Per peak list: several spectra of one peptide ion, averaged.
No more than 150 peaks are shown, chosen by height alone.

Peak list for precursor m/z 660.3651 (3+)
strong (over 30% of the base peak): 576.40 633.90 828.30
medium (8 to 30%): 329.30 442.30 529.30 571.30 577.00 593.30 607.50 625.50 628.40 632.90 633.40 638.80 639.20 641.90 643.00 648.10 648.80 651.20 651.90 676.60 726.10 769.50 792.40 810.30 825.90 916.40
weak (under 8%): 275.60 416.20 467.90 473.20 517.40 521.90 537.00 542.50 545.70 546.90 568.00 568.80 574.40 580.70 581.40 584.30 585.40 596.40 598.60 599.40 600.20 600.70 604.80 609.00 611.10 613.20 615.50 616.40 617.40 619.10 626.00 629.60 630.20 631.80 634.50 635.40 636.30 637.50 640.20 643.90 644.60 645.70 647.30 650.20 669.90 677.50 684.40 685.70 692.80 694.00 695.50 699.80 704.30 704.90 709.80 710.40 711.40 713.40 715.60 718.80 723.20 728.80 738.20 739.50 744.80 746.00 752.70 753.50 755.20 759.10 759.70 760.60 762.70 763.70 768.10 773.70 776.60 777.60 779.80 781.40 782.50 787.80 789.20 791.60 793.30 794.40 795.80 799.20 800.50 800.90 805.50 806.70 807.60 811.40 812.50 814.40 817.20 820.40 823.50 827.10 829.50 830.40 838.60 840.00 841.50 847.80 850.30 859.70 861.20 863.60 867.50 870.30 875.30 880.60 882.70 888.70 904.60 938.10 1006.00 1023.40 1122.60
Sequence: SQEAIVSIPEIQLEIPGR (very strong)
PTMs: none | Formula: C87H147N23O29 | Bond coverage: 9 of 17 | From protein: Zinc finger chaperone zpr1 (zpr1, O13724) | Protein positions: 107-124 | Residues the ladder does not order: S1-A4, P9-Q12, P16-R18
Assignments: 329.30 is y(3); 416.20 is b(4); 442.30 is y(4); 529.30 is b(5); 571.30 is y(5); 576.40 is y(10)²⁺; 628.40 is b(6); 629.60 is b(6) iso1; 632.90 is y(11)²⁺; 648.80 is b(12)²⁺; 676.60 is y(12)²⁺; 684.40 is y(6); 726.10 is y(13)²⁺; 769.50 is b(14)²⁺; 825.90 is b(15)²⁺; 828.30 is b(8)

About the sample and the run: The specimen is from Schizosaccharomyces pombe. Fragmentation used: CID. Low-resolution MS/MS; allow 0.5 m/z on fragment masses.